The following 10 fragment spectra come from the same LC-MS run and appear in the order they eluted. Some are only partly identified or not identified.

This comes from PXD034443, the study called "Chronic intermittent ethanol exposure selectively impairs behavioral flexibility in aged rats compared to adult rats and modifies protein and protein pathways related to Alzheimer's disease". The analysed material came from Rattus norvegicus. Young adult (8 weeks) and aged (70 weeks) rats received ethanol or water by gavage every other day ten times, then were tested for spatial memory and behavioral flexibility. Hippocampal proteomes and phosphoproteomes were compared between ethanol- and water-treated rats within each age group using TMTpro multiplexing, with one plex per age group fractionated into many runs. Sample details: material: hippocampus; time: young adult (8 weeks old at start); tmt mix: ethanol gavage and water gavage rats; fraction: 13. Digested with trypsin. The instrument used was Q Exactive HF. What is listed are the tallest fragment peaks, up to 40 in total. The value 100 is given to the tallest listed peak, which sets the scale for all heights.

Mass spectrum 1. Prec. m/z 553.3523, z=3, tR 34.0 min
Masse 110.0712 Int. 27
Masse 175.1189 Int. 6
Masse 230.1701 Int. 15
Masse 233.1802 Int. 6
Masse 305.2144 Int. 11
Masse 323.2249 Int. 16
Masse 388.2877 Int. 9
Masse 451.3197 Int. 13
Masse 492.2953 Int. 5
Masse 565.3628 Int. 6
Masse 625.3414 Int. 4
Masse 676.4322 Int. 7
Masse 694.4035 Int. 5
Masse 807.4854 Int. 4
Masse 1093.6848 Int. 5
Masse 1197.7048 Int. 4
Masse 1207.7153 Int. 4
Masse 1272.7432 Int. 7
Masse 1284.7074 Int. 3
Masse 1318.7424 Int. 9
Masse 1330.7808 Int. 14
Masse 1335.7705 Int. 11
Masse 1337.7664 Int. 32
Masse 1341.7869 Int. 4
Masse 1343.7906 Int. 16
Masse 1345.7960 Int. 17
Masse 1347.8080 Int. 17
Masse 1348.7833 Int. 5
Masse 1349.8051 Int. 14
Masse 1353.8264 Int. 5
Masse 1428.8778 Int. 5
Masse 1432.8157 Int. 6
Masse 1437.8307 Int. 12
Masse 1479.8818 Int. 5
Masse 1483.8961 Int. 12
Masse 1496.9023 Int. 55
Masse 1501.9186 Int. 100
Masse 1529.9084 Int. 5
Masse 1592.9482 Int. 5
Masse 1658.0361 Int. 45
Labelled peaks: 305.21 tag ion, 451.32 y1, 694.40 y4, 807.49 y5, 1207.72 b6, 1658.04 parent
Best match: (+304.21)-NK(+304.21)LSS(-18.01)SK(+304.21)
Estimated probability: 15%
Alternatives: (+304.21)-NK(+304.21)LSSS(-18.01)K(+304.21) - 15%; (+304.21)-NK(+304.21)LS(-18.01)SSK(+304.21) - 15%; (+304.21)-LFERSRIK(+304.21) isolated at M+1 - 10%; something unlisted - 45%

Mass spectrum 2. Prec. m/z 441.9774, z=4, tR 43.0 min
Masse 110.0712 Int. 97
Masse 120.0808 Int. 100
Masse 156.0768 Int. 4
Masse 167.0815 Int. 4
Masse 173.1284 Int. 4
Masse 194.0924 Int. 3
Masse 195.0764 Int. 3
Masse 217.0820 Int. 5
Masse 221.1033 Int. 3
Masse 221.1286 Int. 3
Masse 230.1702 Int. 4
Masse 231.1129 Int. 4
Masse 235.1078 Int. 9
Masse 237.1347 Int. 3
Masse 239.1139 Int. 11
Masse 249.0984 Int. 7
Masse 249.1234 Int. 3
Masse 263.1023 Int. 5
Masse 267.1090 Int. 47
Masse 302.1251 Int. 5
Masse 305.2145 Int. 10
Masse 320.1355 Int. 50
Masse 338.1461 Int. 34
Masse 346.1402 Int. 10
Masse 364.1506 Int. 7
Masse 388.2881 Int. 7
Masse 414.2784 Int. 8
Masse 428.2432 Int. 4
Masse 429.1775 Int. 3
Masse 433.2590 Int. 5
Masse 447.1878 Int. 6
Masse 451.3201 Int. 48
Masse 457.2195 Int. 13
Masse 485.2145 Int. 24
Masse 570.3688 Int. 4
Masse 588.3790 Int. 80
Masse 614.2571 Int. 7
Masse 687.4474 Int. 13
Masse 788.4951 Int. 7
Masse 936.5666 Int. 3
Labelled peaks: 110.07 H immonium, 120.08 F immonium, 217.08 int(TD), 221.13 int(FT-CO), 231.11 int(FT-H2O), 235.11 int(DF-CO), 237.13 int(VH), 239.11 a2, 249.10 b2-H2O, 249.12 int(FT), 263.10 int(DF), 267.11 b2, 305.21 tag ion, 320.14 b3-H2O, 338.15 b3, 346.14 int(TDF-H2O), 364.15 int(TDF), 451.32 y1, 457.22 a4, 485.21 b4, 570.37 y2-H2O, 588.38 y2, 614.26 b5, 687.45 y3, 788.50 y4
Best match: HEAFETDFTVHK(+304.21)
Estimated probability: 99%
Molecular formula: C74[13C]7H118N18[15N]2O24
Calculated monoisotopic mass: 1763.8803 Da
Error: +0.1 ppm

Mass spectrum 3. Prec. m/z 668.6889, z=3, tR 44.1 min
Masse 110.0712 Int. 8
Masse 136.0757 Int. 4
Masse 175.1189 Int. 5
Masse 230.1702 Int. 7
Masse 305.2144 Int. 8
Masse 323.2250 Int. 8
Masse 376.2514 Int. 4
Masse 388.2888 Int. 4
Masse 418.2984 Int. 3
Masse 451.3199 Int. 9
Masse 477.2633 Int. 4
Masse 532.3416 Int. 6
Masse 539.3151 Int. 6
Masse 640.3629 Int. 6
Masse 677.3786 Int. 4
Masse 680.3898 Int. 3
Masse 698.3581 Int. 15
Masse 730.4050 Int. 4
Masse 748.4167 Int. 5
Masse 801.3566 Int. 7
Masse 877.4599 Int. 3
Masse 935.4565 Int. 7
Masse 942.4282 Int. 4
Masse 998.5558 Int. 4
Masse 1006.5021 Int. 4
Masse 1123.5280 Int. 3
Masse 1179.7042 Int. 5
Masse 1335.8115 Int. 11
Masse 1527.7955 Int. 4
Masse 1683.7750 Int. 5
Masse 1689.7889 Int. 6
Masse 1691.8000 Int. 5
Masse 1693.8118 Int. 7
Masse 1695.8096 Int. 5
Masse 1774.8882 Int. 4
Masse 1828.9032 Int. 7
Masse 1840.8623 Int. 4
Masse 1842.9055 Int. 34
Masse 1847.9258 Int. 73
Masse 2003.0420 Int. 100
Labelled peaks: none
Best match: no confident match

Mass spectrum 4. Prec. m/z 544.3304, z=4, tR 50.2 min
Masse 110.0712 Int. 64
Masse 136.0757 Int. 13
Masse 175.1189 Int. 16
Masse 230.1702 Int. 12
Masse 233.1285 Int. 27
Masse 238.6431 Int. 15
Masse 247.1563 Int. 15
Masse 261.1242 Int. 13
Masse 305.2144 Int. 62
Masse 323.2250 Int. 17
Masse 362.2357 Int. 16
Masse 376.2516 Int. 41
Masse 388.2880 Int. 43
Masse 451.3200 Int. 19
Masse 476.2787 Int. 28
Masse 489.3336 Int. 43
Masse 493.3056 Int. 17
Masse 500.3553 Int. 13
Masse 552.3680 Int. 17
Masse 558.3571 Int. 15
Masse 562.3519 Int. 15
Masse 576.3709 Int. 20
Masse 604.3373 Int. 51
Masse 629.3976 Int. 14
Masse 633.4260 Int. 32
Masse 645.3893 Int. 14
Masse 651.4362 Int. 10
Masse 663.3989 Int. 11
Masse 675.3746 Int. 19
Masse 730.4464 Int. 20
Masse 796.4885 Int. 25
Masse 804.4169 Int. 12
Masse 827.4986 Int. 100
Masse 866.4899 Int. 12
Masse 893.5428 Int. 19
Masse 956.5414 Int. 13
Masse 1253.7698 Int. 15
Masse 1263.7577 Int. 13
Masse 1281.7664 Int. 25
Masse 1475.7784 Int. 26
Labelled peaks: none
Best match: no confident match

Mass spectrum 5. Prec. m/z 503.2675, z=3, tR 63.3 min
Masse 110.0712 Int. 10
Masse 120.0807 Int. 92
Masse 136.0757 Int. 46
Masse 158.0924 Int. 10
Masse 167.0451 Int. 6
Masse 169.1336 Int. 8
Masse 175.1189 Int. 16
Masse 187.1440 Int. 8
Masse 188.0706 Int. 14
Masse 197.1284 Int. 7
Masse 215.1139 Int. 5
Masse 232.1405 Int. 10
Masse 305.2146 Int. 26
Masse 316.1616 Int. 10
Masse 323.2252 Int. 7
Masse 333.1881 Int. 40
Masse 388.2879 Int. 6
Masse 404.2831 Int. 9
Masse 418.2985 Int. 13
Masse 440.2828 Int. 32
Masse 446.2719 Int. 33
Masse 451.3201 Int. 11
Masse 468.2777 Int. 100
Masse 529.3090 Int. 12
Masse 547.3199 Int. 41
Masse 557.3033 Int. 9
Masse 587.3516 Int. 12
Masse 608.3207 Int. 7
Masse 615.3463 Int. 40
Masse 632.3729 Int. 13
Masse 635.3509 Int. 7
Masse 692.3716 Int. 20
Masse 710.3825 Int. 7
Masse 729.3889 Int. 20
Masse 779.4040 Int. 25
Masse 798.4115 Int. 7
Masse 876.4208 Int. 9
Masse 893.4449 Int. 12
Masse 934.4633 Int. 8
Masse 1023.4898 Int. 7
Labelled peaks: 120.08 F immonium, 136.08 Y immonium, 158.09 y1-NH3, 175.12 y1, 215.11 y2-NH3, 232.14 y2, 305.21 tag ion, 316.16 y3-NH3, 333.19 y3, 440.28 a1, 446.27 y4, 468.28 b1, 529.31 y5-H2O, 547.32 y5, 587.35 a2, 615.35 b2, 692.37 y6-H2O, 710.38 y6, 729.39 b3, 779.40 y7, 798.41 b4, 876.42 y8-NH3, 893.44 y8, 1023.49 y9-NH3
Best match: (+304.21)-YFNS(-18.01)YTLTGR
Estimated probability: 85%
Alternatives: something unlisted - 15%
Molecular formula: C64[13C]7H103N15[15N]2O19
Calculated monoisotopic mass: 1506.7792 Da
Error: +1.0 ppm

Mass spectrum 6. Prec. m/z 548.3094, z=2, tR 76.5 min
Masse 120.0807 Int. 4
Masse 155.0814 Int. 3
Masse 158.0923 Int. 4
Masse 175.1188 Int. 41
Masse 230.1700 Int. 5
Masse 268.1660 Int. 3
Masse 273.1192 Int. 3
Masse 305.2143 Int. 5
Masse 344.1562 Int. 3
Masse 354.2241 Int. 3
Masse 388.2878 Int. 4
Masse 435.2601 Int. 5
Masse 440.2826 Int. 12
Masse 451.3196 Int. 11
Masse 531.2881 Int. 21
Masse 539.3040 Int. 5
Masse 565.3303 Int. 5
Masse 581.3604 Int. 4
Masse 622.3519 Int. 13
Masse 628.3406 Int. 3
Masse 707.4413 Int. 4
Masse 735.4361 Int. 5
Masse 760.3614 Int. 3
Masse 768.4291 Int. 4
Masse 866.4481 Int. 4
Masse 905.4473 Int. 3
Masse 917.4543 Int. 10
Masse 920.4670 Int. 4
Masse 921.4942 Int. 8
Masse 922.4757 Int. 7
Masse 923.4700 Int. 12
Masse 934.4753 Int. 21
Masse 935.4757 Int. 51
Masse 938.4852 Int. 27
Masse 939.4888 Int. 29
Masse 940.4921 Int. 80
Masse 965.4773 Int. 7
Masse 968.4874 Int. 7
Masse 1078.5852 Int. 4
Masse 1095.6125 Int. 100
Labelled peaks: 158.09 y1-NH3, 175.12 y1, 268.17 int(PGI), 273.12 y2-NH3, 305.21 tag ion, 344.16 y3-NH3, 440.28 a1, 531.29 y5, 539.30 parent-H2O^2+, 565.33 b2, 622.35 b3, 628.34 y6, 707.44 a4, 735.44 b4, 921.49 b6, 1095.61 parent
Best match: (+304.21)-YPGIADR
Estimated probability: 98%
Molecular formula: C43[13C]7H79N11[15N]2O14
Calculated monoisotopic mass: 1094.6045 Da
Error: -0.2 ppm

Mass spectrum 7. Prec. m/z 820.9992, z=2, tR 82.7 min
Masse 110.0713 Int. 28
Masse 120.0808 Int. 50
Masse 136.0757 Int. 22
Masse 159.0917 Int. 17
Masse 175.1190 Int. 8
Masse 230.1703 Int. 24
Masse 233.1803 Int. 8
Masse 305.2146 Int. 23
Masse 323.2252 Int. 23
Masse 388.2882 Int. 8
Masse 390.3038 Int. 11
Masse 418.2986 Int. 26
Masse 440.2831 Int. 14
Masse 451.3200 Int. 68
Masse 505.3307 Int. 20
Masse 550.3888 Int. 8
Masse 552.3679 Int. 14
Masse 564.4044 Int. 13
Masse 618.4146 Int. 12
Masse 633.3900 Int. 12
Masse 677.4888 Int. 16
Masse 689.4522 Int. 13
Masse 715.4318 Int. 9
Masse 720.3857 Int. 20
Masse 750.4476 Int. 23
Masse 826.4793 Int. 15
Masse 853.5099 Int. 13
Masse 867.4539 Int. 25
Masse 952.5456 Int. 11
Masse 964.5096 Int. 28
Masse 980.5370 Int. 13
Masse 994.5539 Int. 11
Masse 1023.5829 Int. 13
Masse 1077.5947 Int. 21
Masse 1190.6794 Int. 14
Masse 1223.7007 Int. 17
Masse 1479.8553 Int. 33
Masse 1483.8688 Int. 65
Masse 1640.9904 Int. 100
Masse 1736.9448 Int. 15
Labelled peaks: 305.21 tag ion, 390.30 a1, 418.30 b1, 451.32 y1, 505.33 b2, 564.40 y2, 618.41 b3, 677.49 y3, 689.45 b4, 952.55 y5, 964.51 b6, 1023.58 y6, 1077.59 b7, 1190.68 b8, 1223.70 y8, 1640.99 parent
Best match: (+304.21)-ISIAC(+57.02)DLIK(+304.21)
Estimated probability: 99%
Molecular formula: C61[13C]14H131N13[15N]4O20S
Calculated monoisotopic mass: 1639.9828 Da
Error: +0.6 ppm
Taxon: Rattus norvegicus

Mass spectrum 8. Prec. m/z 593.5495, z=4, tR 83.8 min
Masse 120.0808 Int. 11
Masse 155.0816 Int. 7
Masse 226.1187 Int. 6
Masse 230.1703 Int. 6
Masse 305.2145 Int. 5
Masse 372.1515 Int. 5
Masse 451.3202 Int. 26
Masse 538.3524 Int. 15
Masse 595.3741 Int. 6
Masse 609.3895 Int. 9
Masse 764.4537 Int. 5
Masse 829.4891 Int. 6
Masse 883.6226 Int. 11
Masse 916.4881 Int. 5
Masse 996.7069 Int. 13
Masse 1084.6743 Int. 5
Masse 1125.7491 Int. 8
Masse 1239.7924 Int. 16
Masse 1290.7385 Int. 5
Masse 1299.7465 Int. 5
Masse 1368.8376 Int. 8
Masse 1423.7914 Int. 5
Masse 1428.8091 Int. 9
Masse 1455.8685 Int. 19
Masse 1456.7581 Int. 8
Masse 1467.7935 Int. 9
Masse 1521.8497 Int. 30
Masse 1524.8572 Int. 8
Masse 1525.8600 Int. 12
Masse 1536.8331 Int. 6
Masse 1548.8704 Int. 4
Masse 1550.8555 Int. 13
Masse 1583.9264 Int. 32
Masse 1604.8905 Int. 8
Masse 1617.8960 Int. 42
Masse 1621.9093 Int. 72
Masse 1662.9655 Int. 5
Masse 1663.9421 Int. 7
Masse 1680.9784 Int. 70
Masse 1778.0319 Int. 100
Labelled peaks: 120.08 F immonium, 305.21 tag ion, 372.15 b3, 451.32 y1, 538.35 y2, 609.39 y3, 916.49 y5
Best match: NQELESVDEGLLQFC(+57.02)ASK(+304.21)
Estimated probability: 90%
Molecular formula: C95[13C]7H164N24[15N]2O36S
Calculated monoisotopic mass: 2370.1698 Da
Error: -0.4 ppm

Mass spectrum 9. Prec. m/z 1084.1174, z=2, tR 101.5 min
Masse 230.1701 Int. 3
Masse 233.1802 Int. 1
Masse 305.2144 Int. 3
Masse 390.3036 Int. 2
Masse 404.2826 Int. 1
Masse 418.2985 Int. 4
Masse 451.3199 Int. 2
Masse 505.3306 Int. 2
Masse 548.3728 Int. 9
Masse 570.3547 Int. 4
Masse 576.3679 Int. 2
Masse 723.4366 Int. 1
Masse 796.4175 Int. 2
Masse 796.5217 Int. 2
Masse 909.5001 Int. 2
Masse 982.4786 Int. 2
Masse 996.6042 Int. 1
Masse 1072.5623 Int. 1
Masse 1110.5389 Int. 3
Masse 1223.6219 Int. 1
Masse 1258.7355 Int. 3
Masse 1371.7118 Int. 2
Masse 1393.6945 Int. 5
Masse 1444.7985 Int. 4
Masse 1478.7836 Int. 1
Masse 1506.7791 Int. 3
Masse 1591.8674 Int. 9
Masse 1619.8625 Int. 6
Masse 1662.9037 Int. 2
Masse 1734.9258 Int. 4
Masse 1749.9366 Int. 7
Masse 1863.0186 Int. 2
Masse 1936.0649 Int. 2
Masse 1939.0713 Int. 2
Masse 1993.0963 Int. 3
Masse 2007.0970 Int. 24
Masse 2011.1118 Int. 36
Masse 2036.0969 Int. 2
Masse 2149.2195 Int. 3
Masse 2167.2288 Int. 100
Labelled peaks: 305.21 tag ion, 390.30 a1, 418.30 b1, 451.32 y1, 505.33 b2, 548.37 y2, 576.37 b3, 723.44 b4, 909.50 b6, 996.60 y6, 1072.56 b7, 1258.74 y8, 1393.69 b10, 1444.80 y10, 1478.78 a11, 1506.78 b11, 1591.87 y11, 1619.86 b12, 1662.90 y12, 1749.94 y13, 2167.23 parent
Best match: (+304.21)-LSAFGEYVAEILPK(+304.21) with a sodium ion in place of a proton (+21.982 Da); the site is not settled
Estimated probability: 90%

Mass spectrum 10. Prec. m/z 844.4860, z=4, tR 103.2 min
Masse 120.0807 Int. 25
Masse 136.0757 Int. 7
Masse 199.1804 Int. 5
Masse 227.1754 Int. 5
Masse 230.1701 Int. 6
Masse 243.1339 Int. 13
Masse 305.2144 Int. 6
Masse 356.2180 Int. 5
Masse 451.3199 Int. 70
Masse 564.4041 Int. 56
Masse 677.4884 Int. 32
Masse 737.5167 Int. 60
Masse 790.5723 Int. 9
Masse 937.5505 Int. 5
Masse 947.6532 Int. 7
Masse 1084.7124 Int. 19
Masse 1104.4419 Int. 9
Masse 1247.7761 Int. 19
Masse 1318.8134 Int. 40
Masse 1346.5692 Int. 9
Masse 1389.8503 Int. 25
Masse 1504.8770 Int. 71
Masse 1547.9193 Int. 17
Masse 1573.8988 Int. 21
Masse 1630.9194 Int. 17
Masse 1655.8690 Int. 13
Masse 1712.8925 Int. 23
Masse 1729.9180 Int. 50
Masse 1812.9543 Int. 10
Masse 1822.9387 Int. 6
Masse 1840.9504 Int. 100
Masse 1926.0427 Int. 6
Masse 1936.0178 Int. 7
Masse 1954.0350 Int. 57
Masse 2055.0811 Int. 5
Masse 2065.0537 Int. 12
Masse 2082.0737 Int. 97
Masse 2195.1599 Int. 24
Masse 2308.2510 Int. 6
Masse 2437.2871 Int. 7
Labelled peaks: 120.08 F immonium, 136.08 Y immonium, 199.18 int(IL-CO), 227.18 int(IL), 243.13 int(LE), 305.21 tag ion, 356.22 int(LEI), 451.32 y1, 564.40 y2, 677.49 y3, 737.52 b1, 790.57 y4, 947.65 b3, 1084.71 b4, 1247.78 b5, 1318.81 b6, 1389.85 b7, 1504.88 b8, 1655.87 b9, 1712.89 b10, 1812.95 a11, 1822.94 b11-H2O, 1840.95 b11, 1926.04 a12, 1936.02 b12-H2O, 1954.04 b12, 2065.05 b13-H2O
Best match: (+304.21)-K(+304.21)PLHYAADC(+47.98)GQLEILEFLLLK(+304.21)
Estimated probability: 90%
Molecular formula: C137[13C]21H255N29[15N]6O42S
Calculated monoisotopic mass: 3373.9141 Da
Error: +0.2 ppm
Taxon: Rattus norvegicus